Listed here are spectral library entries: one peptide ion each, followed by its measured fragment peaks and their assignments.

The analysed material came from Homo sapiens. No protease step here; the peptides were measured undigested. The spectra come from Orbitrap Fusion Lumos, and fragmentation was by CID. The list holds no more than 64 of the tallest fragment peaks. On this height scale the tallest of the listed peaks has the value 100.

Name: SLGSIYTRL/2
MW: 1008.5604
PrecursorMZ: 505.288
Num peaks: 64
151.074 7
173.129 22 a2
178.254 92
178.264 39
201.124 10 b2
202.107 6
216.123 5
229.155 12
233.165 6
261.126 5
261.160 9
283.049 5
284.683 6
288.204 6 y2
299.062 23
301.059 25
334.729 15
345.177 6 b4
374.212 14
389.252 12 y3
391.744 7
396.225 7 y7-H2O++
412.275 11
412.607 9
412.943 6
417.037 13
422.240 10
425.743 5
427.303 9
430.736 16 b8-H2O++
439.739 23 b8++
440.246 20
440.275 5
450.285 9
450.620 9
451.047 19
451.298 35
458.262 15 b5
460.307 8
485.287 6
487.137 100
487.253 14
489.057 21
526.327 5
552.315 62 y4
566.331 5
574.037 5
576.370 12
583.405 11
585.378 10
611.714 5
612.048 5
633.389 9
633.888 11
636.339 7
665.402 18 y5
699.411 7
741.463 15
749.426 20
752.433 8 y6
791.442 9 y7-H2O
809.454 63 y7
878.377 6
878.476 10 b8
Confidence: very strong, 99%

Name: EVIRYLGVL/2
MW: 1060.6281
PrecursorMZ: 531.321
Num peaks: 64
151.073 8
151.085 5
178.257 100
258.157 2
281.114 4
284.683 3
288.192 8 y3
334.729 4
407.236 4 b7-H2O++
442.771 3
448.250 4
449.264 10
451.777 12
456.770 38 b8-H2O++
465.776 41 b8++
471.567 2
496.285 4
500.897 5
501.043 8
507.356 4
508.794 4
510.960 2
513.131 7
513.237 2
513.312 5
513.738 4
527.591 3
535.604 5
539.275 4
541.347 7
541.544 5
544.507 4
546.767 4
547.157 6
547.877 3
550.008 2
552.907 4
556.797 5
561.706 3
564.548 2
567.365 4
568.797 2
573.370 6
578.264 5
582.549 3
584.269 3
584.721 2
594.577 3
603.843 4
669.405 6
680.438 5
720.442 4 y6
756.443 16 b6-H2O
774.452 14 b6
782.489 11
805.452 3
813.465 31 b7-H2O
817.461 3
824.390 3
831.473 7 b7
833.525 7 y7
897.516 9
912.533 22 b8-H2O
930.543 17 b8
Confidence: very strong, 99%

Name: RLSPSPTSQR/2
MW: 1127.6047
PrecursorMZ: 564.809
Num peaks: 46
151.072 6
151.080 7
171.063 1
175.119 2 y1
178.245 4
178.251 28
178.261 100
178.269 4
216.099 1
225.171 8
239.590 1
253.166 2 b2-NH3
281.436 1
312.900 1
338.148 1
357.226 3 b3
376.590 1
390.211 1 y3
404.720 1 b8-H2O++
468.848 2
477.002 1
513.316 1 a5
515.786 2
524.286 2 b5-NH3
541.306 10 b5
542.798 6
546.219 2
546.804 4
547.290 7
549.807 12
582.633 1
583.755 4
588.311 4 y5
711.413 2 a7
721.392 1
739.410 6 b7
740.399 1
772.396 9 y7
809.878 1
826.444 5 b8
859.429 12 y8
926.508 2 a9
937.475 2 b9-NH3
954.502 7 b9
972.514 11 y9
1069.562 5
Confidence: very strong, 99%

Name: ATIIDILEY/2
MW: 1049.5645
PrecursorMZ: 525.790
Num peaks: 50
151.072 1
151.079 4
165.055 2
177.112 2
178.254 45
178.264 13
178.270 2
182.082 4 y1
184.074 13
221.139 2
227.201 8
243.134 3
280.080 2
293.114 2 y2-H2O
313.102 8
375.768 4
383.226 1
385.223 27
399.261 2 b4
411.206 11
424.209 31 y3
427.254 2
471.282 4
476.317 3
489.359 2
489.820 2
489.987 2
503.308 11
507.222 3
507.262 3
507.373 2
508.231 100
509.297 2
509.369 7
509.406 4
537.294 3 y4
547.333 4
564.360 17
591.360 2
608.387 12
609.360 3 b6-H2O
627.373 39 b6
652.321 6 y5
652.412 7
696.439 6
740.460 6 b7
768.466 1
851.488 2 b8-H2O
868.553 2
869.498 14 b8
Confidence: very strong, 99%